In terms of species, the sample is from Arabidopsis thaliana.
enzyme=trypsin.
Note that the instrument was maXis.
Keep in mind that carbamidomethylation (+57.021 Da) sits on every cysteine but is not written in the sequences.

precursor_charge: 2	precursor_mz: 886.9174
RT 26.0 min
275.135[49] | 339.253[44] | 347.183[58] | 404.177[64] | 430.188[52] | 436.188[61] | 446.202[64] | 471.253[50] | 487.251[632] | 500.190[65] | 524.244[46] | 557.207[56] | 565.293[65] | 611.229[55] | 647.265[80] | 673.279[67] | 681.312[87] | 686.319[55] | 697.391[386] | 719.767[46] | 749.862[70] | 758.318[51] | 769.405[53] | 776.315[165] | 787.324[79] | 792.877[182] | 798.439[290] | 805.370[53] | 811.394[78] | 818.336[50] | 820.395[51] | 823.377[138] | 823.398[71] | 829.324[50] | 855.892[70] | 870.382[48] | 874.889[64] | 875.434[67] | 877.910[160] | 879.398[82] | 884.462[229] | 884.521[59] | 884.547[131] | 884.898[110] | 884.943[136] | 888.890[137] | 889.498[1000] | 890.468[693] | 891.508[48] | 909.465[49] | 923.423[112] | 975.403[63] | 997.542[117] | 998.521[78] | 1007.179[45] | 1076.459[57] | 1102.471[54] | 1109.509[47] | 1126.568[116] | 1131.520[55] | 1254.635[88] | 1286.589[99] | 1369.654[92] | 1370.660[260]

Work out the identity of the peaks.
487.251 y4
697.391 y6 +PL
798.439 y7 +T
997.542 y9 +AQ
1126.568 y10 +E
1254.635 y12 +GA
1369.654 y13 +N(deam)
792.877 y15++ +SQ
404.177 b4
647.265 b7 +N(deam)GA
776.315 b8 +E
975.403 b10 +AQ
1076.459 b11 +T
1286.589 b13 +PL
909.465 y8-NH3
829.324 b9-H2O
877.910 p-H2O++

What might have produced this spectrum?
TSSQN(deam)GAEAQTPLPQDK (confident, 99%)

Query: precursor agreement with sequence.
The deviation from the calculated m/z of 886.9185 is -1.2 ppm.

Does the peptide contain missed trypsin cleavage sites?
No site was missed.